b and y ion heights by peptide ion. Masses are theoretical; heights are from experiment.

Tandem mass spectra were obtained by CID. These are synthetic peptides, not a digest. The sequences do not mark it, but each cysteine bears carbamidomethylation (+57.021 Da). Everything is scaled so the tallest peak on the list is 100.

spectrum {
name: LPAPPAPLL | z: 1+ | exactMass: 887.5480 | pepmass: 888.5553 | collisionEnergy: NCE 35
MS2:
282.181;1 "b3"
342.239;6 "y3"
379.234;5 "b4"
413.276;1 "y4"
476.287;4 "b5"
510.329;4 "y5"
547.324;24 "b6"
607.381;100 "y6"
644.377;1 "b7"
678.419;8 "y7"
757.461;10 "b8"
775.471;5 "y8"
}

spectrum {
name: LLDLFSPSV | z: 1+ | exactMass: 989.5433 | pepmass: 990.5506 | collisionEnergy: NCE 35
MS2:
302.171;7 "y3"
342.202;6 "b3"
389.203;22 "y4"
455.286;4 "b4"
536.271;10 "y5"
602.355;23 "b5"
649.356;6 "y6"
689.387;100 "b6"
764.383;8 "y7"
786.440;8 "b7"
873.472;24 "b8"
877.467;1 "y8"
}

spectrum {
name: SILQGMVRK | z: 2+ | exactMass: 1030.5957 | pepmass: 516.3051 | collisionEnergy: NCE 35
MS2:
147.113;3 "y1"
201.123;23 "b2"
267.165;6 "y4(2+)"
303.214;8 "y2"
314.207;13 "b3"
359.705;13 "y6(2+)"
402.282;14 "y3"
416.247;100 "y7(2+)"
442.266;14 "b4"
443.252;10 "b8(2+)"
472.789;13 "y8(2+)"
499.287;18 "b5"
533.323;12 "y4"
590.344;79 "y5"
630.328;5 "b6"
718.403;51 "y6"
729.396;2 "b7"
831.487;42 "y7"
885.497;19 "b8"
944.571;1 "y8"
}

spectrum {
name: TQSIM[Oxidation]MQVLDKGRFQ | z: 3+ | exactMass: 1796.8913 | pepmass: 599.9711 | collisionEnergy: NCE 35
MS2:
230.114;7 "b2"
254.137;1 "y4(2+)"
294.145;1 "y2"
317.146;1 "b3"
318.185;1 "y5(2+)"
375.698;1 "y6(2+)"
430.230;1 "b4"
432.240;1 "y7(2+)"
450.246;1 "y3"
481.775;1 "y8(2+)"
507.267;2 "y4"
545.804;2 "y9(2+)"
577.265;2 "b5"
611.324;3 "y10(2+)"
635.362;2 "y5"
646.323;1 "b11(2+)"
684.842;11 "y11(2+)"
708.305;1 "b6"
741.384;13 "y12(2+)"
750.389;2 "y6"
752.884;7 "b13(2+)"
784.900;100 "y13(2+)"
826.418;5 "b14(2+)"
836.364;1 "b7"
848.929;1 "y14(2+)"
863.473;1 "y7"
935.432;1 "b8"
962.542;1 "y8"
1048.517;1 "b9"
1090.600;1 "y9"
1163.543;1 "b10"
1221.641;1 "y10"
1368.676;1 "y11"
}

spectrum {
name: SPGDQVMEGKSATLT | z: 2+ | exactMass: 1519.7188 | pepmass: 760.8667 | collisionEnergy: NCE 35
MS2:
233.150;5 "y2"
242.114;5 "b3"
334.197;4 "y3"
339.195;4 "y7(2+)"
357.140;24 "b4"
405.234;3 "y4"
469.237;6 "y9(2+)"
485.199;27 "b5"
492.266;6 "y5"
515.237;6 "b10(2+)"
582.800;2 "y11(2+)"
584.267;75 "b6"
594.272;9 "b12(2+)"
620.361;13 "y6"
640.314;7 "y12(2+)"
644.796;26 "b13(2+)"
668.824;9 "y13(2+)"
677.383;76 "y7"
701.338;94 "b14(2+)"
715.308;56 "b7"
717.351;28 "y14(2+)"
806.425;45 "y8"
844.351;78 "b8"
901.372;19 "b9"
937.466;100 "y9"
1029.467;40 "b10"
1036.534;36 "y10"
1116.499;9 "b11"
1164.593;19 "y11"
1187.536;37 "b12"
1279.620;4 "y12"
1288.584;31 "b13"
1336.641;9 "y13"
1401.668;3 "b14"
1433.694;1 "y14"
}